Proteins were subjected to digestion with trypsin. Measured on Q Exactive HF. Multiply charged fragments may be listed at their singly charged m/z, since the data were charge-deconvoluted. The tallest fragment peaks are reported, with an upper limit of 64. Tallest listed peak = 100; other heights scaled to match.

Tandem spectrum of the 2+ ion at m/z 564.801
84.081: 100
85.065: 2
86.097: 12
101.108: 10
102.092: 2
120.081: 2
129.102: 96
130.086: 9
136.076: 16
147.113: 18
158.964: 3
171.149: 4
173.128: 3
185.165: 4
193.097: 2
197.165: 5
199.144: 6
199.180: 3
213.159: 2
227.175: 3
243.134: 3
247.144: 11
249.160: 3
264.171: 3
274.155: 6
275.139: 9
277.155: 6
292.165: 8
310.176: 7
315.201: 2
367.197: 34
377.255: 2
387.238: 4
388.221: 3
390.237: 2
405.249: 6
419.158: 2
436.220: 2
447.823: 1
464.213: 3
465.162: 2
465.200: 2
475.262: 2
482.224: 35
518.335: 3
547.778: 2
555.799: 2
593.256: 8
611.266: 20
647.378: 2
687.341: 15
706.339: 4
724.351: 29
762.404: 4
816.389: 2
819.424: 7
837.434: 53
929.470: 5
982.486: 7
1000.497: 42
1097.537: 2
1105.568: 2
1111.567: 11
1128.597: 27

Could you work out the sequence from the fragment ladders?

The precursor's neutral mass is 1127.587 Da, given m/z 564.801 and charge 2+.

The y ions, taken from the C-terminus, build up from water plus a proton (19.018):
y1 147.113: +128.095 = K
y2 310.176: +163.063 = Y
y3 367.197: +57.021 = G
y4 482.224: +115.027 = perhaps D
y5 611.266: +129.042 = E
y6 724.351: +113.085 = L/I
y7 837.434: +113.083 = L/I
y8 1000.497: +163.063 = Y
The gap from the last y ion to the whole peptide (MH+) is 128.10, which corresponds to K

b series (read from the N-terminus; start 1.007, a proton):
b2 292.165: +291.158 = a gap (could be K + Y, in either order)
b3 405.249: +113.084 = L/I
b4 518.335: +113.086 = L/I
b5 647.378: +129.043 = E
b6 762.404: +115.026 = perhaps D
b7 819.424: +57.020 = G
b8 982.486: +163.062 = Y
End of the b ladder to MH+ - H2O: 128.10 = K

What the steps support is KYLLE<gap 115.026>GYK; they leave the rest open. Mass does not tell L from I, so L stands for either.

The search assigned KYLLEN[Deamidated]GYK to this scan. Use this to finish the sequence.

N[Deamidated] accounts for the 115.026 gap (calc. 115.027).
Calculated mass 1127.586 Da; observed 1127.587 Da.

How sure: 99%
What each peak is: 84.081 is imm K-NH3, 129.102 is y1-H2O, 837.434 is y7, 1000.497 is y8, 482.224 is y4, 367.197 is y3, 724.351 is y6, 1128.597 is precursor, 611.266 is y5, 147.113 is y1, 136.076 is imm Y, 86.097 is imm L/I, 101.108 is a1, 130.086 is y1-NH3, 275.139 is b2-NH3, 593.256 is y5-H2O, 292.165 is b2, 819.424 is b7, 982.486 is b8, 310.176 is y2, 274.155 is b2-H2O, 405.249 is b3, 277.155 is internal YL, 387.238 is b3-H2O, 706.339 is y6-H2O, 762.404 is b6, 249.160 is internal YL-CO, 243.134 is internal LE, 227.175 is internal LL, 464.213 is y4-H2O, 518.335 is b4, 264.171 is a2, 388.221 is b3-NH3, 199.180 is internal LL-CO, 465.200 is y4-NH3, 390.237 is internal YLL, 377.255 is a3, 647.378 is b5, 465.162 is internal EN[Deamidated]GY, 555.799 is precursor-H2O(2+)